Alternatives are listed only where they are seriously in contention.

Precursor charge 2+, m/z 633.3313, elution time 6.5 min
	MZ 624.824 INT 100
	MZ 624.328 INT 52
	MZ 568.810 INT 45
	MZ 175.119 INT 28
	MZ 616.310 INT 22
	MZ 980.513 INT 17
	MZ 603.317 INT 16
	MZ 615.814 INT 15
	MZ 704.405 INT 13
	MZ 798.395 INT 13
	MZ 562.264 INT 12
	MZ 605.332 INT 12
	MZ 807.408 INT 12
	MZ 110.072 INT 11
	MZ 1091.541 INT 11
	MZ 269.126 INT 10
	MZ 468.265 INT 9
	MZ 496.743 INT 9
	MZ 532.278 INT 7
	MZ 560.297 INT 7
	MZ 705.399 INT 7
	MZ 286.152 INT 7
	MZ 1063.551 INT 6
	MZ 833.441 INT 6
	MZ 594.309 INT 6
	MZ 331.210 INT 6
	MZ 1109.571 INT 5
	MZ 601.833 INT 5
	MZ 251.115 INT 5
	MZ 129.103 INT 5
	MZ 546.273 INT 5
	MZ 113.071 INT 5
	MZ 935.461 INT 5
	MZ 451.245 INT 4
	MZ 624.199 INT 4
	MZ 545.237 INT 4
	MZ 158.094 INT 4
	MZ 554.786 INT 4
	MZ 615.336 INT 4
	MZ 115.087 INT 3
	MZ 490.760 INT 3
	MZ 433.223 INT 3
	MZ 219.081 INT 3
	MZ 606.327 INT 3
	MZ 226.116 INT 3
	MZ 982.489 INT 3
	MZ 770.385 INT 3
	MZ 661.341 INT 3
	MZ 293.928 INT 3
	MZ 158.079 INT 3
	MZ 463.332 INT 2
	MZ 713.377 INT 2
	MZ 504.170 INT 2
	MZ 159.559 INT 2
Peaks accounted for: [(175.12, "y1 +R"), (331.21, "y3 +GV"), (468.27, "y4 +H"), (605.33, "y5 +H"), (704.41, "y6 +V"), (833.44, "y7 +E"), (980.51, "y8 +F"), (490.76, "y8 2+"), (568.81, "y9 2+ +R"), (286.15, "b2 +ER"), (433.22, "b3 +F"), (562.26, "b4 +E"), (661.34, "b5 +V"), (798.40, "b6 +H"), (935.46, "b7 +H"), (496.74, "b8 2+ +G"), (1091.54, "b9 +V"), (546.27, "b9 2+"), (158.09, "y1-NH3"), (451.25, "y4-NH3"), (560.30, "y9-NH3 2+"), (269.13, "b2-NH3"), (545.24, "b4-NH3"), (1063.55, "a9"), (624.33, "precursor-H2O 2+"), (624.82, "precursor-NH3 2+"), (110.07, "imm H")]
Top hit: ERFEVHHGVR
Chance of being right: 99%
Mods: none; Error: +4.4 ppm; Intensity explained: 72%; Bond coverage: 9 of 9; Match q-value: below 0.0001; Protein: Chaperone protein ClpB (clpB, A0A4P6HKD8); Neutral mass: 1264.648 Da; Order taken from the database: none

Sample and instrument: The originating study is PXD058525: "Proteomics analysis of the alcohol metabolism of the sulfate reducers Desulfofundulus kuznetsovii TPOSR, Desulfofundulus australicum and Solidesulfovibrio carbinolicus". Recorded for this sample: material: cells; genotype: wild type; treatment: electron donor: ethanol; dose: 20 mM; medium: sulfate basal medium with cobalt and vitamin B12; time: mid-exponential phase. Digest: trypsin. Mass spectrometer: Orbitrap Exploris 480. Fragmentation method: HCD.